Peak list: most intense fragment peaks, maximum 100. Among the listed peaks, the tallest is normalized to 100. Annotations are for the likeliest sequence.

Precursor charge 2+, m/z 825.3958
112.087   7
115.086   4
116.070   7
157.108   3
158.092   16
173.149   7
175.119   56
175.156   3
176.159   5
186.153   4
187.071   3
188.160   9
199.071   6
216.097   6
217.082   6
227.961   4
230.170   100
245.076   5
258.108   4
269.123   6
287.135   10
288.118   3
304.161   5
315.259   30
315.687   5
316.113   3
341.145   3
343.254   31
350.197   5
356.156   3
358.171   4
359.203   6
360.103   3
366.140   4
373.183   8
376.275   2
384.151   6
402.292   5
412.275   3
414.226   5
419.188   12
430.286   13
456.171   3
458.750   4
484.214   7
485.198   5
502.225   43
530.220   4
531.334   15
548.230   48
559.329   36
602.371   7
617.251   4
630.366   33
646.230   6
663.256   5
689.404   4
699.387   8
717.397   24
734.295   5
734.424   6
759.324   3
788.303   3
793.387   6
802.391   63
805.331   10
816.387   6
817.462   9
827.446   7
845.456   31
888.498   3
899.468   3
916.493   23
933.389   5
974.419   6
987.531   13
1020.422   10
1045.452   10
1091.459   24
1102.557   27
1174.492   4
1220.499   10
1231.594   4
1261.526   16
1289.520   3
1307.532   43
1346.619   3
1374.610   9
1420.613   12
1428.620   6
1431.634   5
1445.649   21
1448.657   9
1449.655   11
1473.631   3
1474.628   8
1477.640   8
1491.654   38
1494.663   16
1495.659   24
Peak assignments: y1 175.12, y2 304.16, y3 419.19, y4 548.23, y5 663.26, y6 734.30, y7 805.33, y8 933.39, y9 1020.42, y10 1091.46, y11 1220.50, y12 1307.53, b1 343.25, b2 430.29, b3 559.33, b4 630.37, b5 717.40, b6 845.46, b7 916.49, b8 987.53, b9 1102.56, b10 1231.59, b11 1346.62, y1-H2O 157.11, y1-NH3 158.09, y2-NH3 287.14, y4-H2O 530.22, y5-NH3 646.23, y7-NH3 788.30, y12-H2O 1289.52, b2-H2O 412.28, b5-H2O 699.39, b6-H2O 827.45, b7-NH3 899.47, a1 315.26, a2 402.29, a3 531.33, a4 602.37, a5 689.40, a6 817.46, a7 888.50, precursor-H2O^2+ 816.39, int(AD) 187.07, int(SE-H2O) 199.07, int(SQ) 216.10, int(SE) 217.08, int(DE) 245.08, int(AAD) 258.11, int(SEA) 288.12, int(ADE) 316.11, int(ASQA) 358.17, int(DES(fo)) 360.10, immonium R-NH3 112.09, tag ion 230.17
Best hit: (tmt)-LSEASQAADES(fo)ER (90%)
Chemical formula: C63[13C]4H109N18[15N]O29
Theoretical neutral mass: 1648.7743 Da
Intensity explained: 63%
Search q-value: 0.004

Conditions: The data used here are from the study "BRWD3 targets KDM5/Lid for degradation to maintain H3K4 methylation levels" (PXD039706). In terms of species, the sample is from Drosophila melanogaster. Conditions of this sample: material: embryos; time: 18-24 h after egg laying; extract: anti-HA immunoprecipitation; mixed conditions: BRWD3-HA IP and Oregon-R control IP, 3 replicates each. Digested with trypsin. Note that the data were acquired on Orbitrap Fusion with HCD fragmentation.